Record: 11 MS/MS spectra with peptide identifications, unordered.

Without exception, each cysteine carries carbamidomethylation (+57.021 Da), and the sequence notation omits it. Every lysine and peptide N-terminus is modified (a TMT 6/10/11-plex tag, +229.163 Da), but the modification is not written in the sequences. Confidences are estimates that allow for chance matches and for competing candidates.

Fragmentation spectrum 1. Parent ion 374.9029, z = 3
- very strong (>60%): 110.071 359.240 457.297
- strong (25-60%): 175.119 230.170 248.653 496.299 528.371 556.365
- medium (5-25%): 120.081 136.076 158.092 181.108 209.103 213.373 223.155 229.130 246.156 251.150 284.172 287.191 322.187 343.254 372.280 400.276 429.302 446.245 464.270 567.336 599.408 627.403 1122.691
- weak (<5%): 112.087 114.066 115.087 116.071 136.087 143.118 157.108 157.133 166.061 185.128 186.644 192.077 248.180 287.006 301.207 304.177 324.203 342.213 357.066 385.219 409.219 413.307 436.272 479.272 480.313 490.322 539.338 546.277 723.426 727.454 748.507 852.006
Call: GLGVAHLAR
Match probability: 0.99
Monoisotopic mass: 1121.6872 Da | Matched intensity: 87% | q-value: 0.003 | Protein: Protein FAM110A (FAM110A, Q9BQ89)
Fragment matches: immonium H at 110.071; immonium R-NH3 at 112.087; y1-H2O at 157.108; internal LA-CO at 157.133; y1-NH3 at 158.092; y1 at 175.119; internal AH-CO at 181.108; internal LA at 185.128; internal AH at 209.103; internal HL-CO at 223.155; y2-NH3 at 229.130; intact tag at 230.170; y2 at 246.156; y4++ at 248.653; internal HL at 251.150; y5++ at 284.172; b1 at 287.191; internal AHL at 322.187; y3-NH3 at 342.213; y3 at 359.240; a2 at 372.280; b2 at 400.276; a3 at 429.302; b3 at 457.297; y4-NH3 at 479.272; y4 at 496.299; a4 at 528.371; b4 at 556.365; y5 at 567.336; a5 at 599.408; b5 at 627.403; y7 at 723.426; precursor at 1122.691

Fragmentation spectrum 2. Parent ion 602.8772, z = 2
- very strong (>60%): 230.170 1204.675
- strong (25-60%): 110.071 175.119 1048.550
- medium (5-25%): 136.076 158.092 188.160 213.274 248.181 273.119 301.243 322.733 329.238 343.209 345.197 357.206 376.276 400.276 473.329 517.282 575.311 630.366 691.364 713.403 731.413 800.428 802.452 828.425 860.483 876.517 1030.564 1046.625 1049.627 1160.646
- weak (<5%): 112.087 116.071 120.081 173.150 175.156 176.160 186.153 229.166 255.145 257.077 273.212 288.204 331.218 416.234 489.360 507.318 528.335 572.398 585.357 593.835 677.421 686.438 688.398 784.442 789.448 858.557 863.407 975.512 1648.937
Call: VAQGIMK
Match probability: 0.90
Monoisotopic mass: 1203.7415 Da | Matched intensity: 20% | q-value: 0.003 | Protein: Kelch repeat and BTB domain-containing protein 4 (KBTBD4, Q9NVX7)
Fragment matches: intact tag at 230.170; a1 at 301.243; b1 at 329.238; y1 at 376.276; b2 at 400.276; y2 at 507.318; b3 at 528.335; b4 at 585.357; y4 at 677.421; y6 at 876.517

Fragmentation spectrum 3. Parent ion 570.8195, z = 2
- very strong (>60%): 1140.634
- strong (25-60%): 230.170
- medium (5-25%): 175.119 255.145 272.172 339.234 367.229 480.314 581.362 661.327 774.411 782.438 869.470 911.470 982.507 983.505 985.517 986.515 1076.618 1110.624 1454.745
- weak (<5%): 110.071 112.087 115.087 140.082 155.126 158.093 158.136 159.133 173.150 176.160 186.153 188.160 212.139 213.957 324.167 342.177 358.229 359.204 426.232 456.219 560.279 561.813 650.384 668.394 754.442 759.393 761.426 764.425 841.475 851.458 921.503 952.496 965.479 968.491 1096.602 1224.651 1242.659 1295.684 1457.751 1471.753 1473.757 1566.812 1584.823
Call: HLTSNSPR
Match probability: 0.99
Monoisotopic mass: 1139.6250 Da | Matched intensity: 63% | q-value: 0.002 | Protein: Junction plakoglobin (JUP, P14923)
Fragment matches: immonium H at 110.071; immonium R-NH3 at 112.087; y1-NH3 at 158.093; y1 at 175.119; intact tag at 230.170; y2-NH3 at 255.145; y2 at 272.172; a1 at 339.234; y3-NH3 at 342.177; y3 at 359.204; b1 at 367.229; b6-H2O++ at 426.232; y4-NH3 at 456.219; b2 at 480.314; y5 at 560.279; precursor-H2O++ at 561.813; b3 at 581.362; b4-H2O at 650.384; y6 at 661.327; b4 at 668.394; a5 at 754.442; b5-H2O at 764.425; y7 at 774.411; b5 at 782.438; a6 at 841.475; b6-H2O at 851.458; b6 at 869.470; precursor at 1140.634

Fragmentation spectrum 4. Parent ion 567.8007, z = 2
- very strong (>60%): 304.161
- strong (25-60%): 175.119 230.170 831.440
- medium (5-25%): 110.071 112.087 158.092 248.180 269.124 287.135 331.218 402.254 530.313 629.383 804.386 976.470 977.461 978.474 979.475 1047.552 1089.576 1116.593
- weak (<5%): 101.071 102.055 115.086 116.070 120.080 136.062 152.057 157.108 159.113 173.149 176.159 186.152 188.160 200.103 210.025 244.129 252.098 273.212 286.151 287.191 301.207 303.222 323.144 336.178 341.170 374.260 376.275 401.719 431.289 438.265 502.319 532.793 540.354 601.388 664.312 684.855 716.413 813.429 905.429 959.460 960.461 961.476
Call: TAQVSDER
Match probability: 0.99
Monoisotopic mass: 1133.5880 Da | Matched intensity: 64% | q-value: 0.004 | Protein: Replication factor C subunit 1 (RFC1, P35251)
Fragment matches: immonium Q at 101.071; immonium E at 102.055; immonium R-NH3 at 112.087; y1-H2O at 157.108; y1-NH3 at 158.092; y1 at 175.119; internal AQ at 200.103; intact tag at 230.170; y2-H2O at 286.151; y2-NH3 at 287.135; a1 at 303.222; y2 at 304.161; b1 at 331.218; a2 at 374.260; b2 at 402.254; a3 at 502.319; b3 at 530.313; a4 at 601.388; b4 at 629.383; b5 at 716.413; y7 at 804.386; b6-H2O at 813.429; b6 at 831.440

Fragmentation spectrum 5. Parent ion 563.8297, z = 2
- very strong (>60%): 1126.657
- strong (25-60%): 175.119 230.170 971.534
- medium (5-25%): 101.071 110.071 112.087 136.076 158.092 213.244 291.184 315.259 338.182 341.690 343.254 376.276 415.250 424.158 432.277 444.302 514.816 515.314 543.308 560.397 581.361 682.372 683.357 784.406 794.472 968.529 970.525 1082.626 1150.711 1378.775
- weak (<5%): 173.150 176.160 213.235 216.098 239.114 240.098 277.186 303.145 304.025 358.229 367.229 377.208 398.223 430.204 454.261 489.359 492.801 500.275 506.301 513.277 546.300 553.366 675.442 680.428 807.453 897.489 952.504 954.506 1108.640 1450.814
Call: LTHVNTGR
Match probability: 0.99
Monoisotopic mass: 1125.6457 Da | Matched intensity: 50% | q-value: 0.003 | Protein: Stromal cell-derived factor 2 (SDF2, Q99470)
Fragment matches: immonium H at 110.071; immonium R-NH3 at 112.087; y1-NH3 at 158.092; y1 at 175.119; intact tag at 230.170; a1 at 315.259; internal THV at 338.182; b1 at 343.254; y4-NH3 at 430.204; b2 at 444.302; y5 at 546.300; a3 at 553.366; b3 at 581.361; b4 at 680.428; y6 at 683.357; y7 at 784.406; b5 at 794.472; precursor at 1126.657

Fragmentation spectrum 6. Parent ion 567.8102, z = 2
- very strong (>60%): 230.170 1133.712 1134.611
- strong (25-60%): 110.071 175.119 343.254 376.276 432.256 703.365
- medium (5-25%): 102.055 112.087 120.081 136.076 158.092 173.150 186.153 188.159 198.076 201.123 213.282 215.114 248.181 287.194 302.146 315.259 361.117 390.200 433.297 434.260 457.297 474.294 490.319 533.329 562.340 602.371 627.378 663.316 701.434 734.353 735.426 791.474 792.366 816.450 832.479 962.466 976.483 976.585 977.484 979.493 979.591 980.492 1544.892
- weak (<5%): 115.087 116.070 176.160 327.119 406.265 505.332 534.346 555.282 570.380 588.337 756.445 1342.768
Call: IMNDLSGR
Match probability: 0.98
Monoisotopic mass: 1133.6066 Da | Matched intensity: 43% | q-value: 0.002 | Protein: Receptor expression-enhancing protein 6 (REEP6, Q96HR9)
Fragment matches: immonium R-NH3 at 112.087; y1-NH3 at 158.092; y1 at 175.119; y2-NH3 at 215.114; intact tag at 230.170; y3-NH3 at 302.146; a1 at 315.259; b1 at 343.254; internal MND at 361.117; y4 at 432.256; b2 at 474.294; b3 at 588.337; b4 at 703.365; y7 at 792.366; b5 at 816.450; precursor at 1134.611

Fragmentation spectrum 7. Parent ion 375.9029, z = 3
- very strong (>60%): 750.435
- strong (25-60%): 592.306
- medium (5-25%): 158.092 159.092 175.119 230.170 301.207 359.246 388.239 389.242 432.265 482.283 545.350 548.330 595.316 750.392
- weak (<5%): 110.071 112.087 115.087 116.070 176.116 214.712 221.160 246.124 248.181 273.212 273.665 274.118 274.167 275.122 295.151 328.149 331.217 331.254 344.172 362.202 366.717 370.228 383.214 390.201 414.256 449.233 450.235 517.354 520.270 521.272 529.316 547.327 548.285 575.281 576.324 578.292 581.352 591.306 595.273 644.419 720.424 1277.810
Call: TTIVVAHR
Match probability: 0.99
Monoisotopic mass: 1124.6869 Da | Matched intensity: 27% | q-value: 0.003
Fragment matches: immonium H at 110.071; immonium R-NH3 at 112.087; y1-NH3 at 158.092; y1 at 175.119; intact tag at 230.170; y2-NH3 at 295.151; b1 at 331.217; precursor-NH3+++ at 370.228; y3 at 383.214; y7-H2O++ at 389.242; b2-H2O at 414.256; b2 at 432.265; y4 at 482.283; a3 at 517.354; b3 at 545.350; y5 at 581.352; b4 at 644.419

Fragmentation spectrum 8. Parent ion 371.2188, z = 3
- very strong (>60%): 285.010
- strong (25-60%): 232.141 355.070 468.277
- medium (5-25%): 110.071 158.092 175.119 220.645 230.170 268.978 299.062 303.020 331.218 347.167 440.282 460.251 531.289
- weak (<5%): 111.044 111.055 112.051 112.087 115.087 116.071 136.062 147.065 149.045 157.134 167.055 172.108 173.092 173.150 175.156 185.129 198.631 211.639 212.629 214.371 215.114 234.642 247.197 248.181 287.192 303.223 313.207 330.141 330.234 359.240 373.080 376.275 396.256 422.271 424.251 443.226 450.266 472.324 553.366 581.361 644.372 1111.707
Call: THIALDGR
Match probability: 0.99
Monoisotopic mass: 1110.6348 Da | Matched intensity: 47% | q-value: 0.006 | Protein: Integrin beta-3 (ITGB3, P05106)
Fragment matches: immonium H at 110.071; immonium R-NH3 at 112.087; internal IA-CO at 157.134; y1-NH3 at 158.092; y1 at 175.119; internal IA at 185.129; y2-NH3 at 215.114; intact tag at 230.170; y2 at 232.141; b2++ at 234.642; a1 at 303.223; y3-NH3 at 330.141; b1 at 331.218; y3 at 347.167; a2 at 440.282; y4-NH3 at 443.226; b2-H2O at 450.266; y4 at 460.251; b2 at 468.277; y5 at 531.289; a3 at 553.366; b3 at 581.361; y6 at 644.372

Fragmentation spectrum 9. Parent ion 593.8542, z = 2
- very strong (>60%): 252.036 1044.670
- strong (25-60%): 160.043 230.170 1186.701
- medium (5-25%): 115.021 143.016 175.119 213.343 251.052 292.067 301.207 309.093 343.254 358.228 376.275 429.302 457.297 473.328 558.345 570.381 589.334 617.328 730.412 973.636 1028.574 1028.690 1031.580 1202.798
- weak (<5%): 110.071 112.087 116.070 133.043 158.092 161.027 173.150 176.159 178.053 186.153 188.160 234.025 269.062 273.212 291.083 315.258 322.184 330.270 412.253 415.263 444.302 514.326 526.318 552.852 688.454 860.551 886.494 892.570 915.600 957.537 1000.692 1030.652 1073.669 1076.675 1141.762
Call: AGVCPPK
Match probability: 0.90
Monoisotopic mass: 1185.6946 Da | Matched intensity: 28% | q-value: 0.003 | Protein: Antileukoproteinase (SLPI, P03973)
Fragment matches: immonium C(cam) at 133.043; intact tag at 230.170; a1 at 273.212; b1 at 301.207; b2 at 358.228; y1 at 376.275; a3 at 429.302; b3 at 457.297; y2 at 473.328; y3 at 570.381; a4 at 589.334; b4 at 617.328; y4 at 730.412; y6 at 886.494; precursor at 1186.701

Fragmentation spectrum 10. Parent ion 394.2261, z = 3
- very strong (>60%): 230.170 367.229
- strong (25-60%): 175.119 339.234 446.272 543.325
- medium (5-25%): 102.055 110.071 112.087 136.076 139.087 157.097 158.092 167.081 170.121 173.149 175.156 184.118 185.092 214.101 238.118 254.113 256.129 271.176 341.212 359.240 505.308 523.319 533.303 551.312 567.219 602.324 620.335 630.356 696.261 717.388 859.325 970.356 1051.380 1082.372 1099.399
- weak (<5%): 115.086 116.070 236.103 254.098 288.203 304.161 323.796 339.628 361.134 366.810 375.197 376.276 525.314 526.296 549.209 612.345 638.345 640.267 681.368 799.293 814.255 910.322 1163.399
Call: HPSSPSALR
Match probability: 0.99
Monoisotopic mass: 1179.6563 Da | Matched intensity: 71% | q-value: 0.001 | Protein: Vinexin (SORBS3, O60504)
Fragment matches: immonium H at 110.071; immonium R-NH3 at 112.087; internal PS-CO at 157.097; y1-NH3 at 158.092; internal PS-H2O at 167.081; y1 at 175.119; b1++ at 184.118; internal PS at 185.092; intact tag at 230.170; internal PSA-H2O at 238.118; internal PSA at 256.129; y2-NH3 at 271.176; y2 at 288.203; a1 at 339.234; y3 at 359.240; b1 at 367.229; y4 at 446.272; a3 at 523.319; y5-H2O at 525.314; y5-NH3 at 526.296; b3-H2O at 533.303; y5 at 543.325; b3 at 551.312; y6-H2O at 612.345; b4-H2O at 620.335; y6 at 630.356; b4 at 638.345; y7 at 717.388

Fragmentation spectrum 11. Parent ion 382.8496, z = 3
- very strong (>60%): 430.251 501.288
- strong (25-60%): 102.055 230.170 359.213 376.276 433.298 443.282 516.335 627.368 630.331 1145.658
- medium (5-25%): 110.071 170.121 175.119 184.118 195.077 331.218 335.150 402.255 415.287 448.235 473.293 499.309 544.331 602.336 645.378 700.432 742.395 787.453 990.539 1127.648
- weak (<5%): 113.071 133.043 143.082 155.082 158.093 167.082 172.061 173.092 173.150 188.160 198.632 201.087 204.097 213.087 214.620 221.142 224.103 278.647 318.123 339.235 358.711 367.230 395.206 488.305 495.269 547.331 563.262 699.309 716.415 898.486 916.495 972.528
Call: HGCDICR
Match probability: 0.90
Monoisotopic mass: 1145.5273 Da | Matched intensity: 13% | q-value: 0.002 | Protein: Cysteine-rich motor neuron 1 protein (CRIM1, Q9NZV1)
Fragment matches: immonium H at 110.071; immonium C(cam) at 133.043; y1-NH3 at 158.093; y1 at 175.119; b1++ at 184.118; intact tag at 230.170; y2-NH3 at 318.123; y2 at 335.150; a1 at 339.235; b1 at 367.230; y3 at 448.235; y4 at 563.262; b4 at 699.309

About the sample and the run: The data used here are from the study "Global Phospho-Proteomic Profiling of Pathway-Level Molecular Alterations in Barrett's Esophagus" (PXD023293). Sample organism: Homo sapiens. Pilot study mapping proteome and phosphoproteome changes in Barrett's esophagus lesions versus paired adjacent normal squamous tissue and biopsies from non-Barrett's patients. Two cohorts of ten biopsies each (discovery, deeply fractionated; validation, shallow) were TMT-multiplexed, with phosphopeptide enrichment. The protease here was trypsin. These spectra were measured on Q Exactive HF-X. Peaks come from MaxQuant's processed lists, in which most multiply charged fragments are given as 1+.